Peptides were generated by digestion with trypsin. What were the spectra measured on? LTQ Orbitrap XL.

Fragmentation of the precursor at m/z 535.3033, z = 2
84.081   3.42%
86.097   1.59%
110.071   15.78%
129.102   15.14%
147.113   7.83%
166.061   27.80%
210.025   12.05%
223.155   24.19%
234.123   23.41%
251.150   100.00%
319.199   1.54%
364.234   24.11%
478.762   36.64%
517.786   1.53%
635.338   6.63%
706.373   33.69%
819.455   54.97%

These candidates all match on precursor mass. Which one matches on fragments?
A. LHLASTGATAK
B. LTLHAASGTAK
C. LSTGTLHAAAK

It's A: LHLASTGATAK. The b and y ions that match come to 8 for A, 3 for B and 2 for C.

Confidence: near certain, 99%
Ions assigned: y1 147.113, y3 319.199, y7 635.338, y8 706.373, y9 819.455, y10^2 478.762, b2 251.150, b3 364.234, y1-18 129.102, a2 223.155, imm K-17 84.081, imm L/I 86.097, imm H 110.071